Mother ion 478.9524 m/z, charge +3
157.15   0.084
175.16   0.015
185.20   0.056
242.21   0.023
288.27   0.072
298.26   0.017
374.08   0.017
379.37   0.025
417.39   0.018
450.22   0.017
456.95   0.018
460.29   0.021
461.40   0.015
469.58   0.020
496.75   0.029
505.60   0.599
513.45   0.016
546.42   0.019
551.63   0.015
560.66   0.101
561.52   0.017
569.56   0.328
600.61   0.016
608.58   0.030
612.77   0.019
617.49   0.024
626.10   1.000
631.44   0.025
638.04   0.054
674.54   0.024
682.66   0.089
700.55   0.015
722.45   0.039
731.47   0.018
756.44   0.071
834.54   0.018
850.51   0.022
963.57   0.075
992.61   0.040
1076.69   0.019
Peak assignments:
288.27,y2 +IR
756.44,y6
505.60,y8²⁺ +PR
569.56,y9²⁺ +Q
626.10,y10²⁺ +L
682.66,y11²⁺ +L
185.20,b2 +AL
992.61,y8-NH3
560.66,y9-H2O²⁺
157.15,a2 or y1-H2O
Top hit: ALLQPRPLEEIR (prob. 0.99)
PTMs: none; Chemical formula: C64H111N19O18; Theoretical neutral mass: 1433.8354 Da; Precursor mass error: -0.1 ppm; Share of listed intensity explained: 78%; Cleavages seen: 6 of 11; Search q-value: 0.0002; Neutral mass: 1433.835 Da; Residues the ladder does not order: P5-R6, P7-E10, I11-R12

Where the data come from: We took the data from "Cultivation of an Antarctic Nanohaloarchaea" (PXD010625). Experimental condition: run type: fraction series; organism: Candidatus Nanohaloarchaeum antarcticus with Halorubrum lacusprofundi (enrichment co-culture); material: cells (whole cell protein extract); extract: SDS-PAGE gel slice, in-gel trypsin digest; fraction: gel slice 52-95 kDa. The proteins were cleaved with trypsin. Analysis was carried out on Orbitrap Fusion Lumos. Fragment tolerance: 0.5 m/z.